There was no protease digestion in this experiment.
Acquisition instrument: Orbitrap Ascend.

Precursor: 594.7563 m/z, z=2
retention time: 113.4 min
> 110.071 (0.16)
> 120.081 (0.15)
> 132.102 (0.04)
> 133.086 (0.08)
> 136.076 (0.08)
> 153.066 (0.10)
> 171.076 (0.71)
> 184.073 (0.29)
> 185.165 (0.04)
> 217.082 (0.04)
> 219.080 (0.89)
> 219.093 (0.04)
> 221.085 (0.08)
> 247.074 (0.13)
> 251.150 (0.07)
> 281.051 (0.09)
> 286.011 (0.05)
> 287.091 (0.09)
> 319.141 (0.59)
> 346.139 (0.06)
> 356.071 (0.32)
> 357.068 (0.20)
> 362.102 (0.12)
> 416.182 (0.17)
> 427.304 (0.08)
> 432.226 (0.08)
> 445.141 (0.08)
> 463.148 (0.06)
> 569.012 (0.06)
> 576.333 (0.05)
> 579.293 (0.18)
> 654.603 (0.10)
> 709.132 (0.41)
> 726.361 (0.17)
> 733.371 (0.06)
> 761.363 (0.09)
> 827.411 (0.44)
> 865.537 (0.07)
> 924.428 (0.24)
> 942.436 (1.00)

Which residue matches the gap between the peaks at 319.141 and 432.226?
Gap: 113.085 | Match: leucine or isoleucine (L/I) | Residue mass: 113.084

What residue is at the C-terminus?
Tyrosine, written Y.

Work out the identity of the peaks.
y2 +HY = 319.141; y3 +L = 432.226; y4 +F = 579.293; y5 +F = 726.361; y6 +T = 827.411; y7 +D = 942.436; b2 +DM = 247.074; b3 +D = 362.102; b4 +T = 463.148; y7-H2O = 924.428; b4-H2O = 445.141; a2 = 219.080; internal-DT = 217.082; internal-LH = 251.150; Imm-H = 110.071; Imm-F = 120.081; Imm-Y = 136.076

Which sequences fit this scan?
DMDTFFLHY
ID confidence: 99%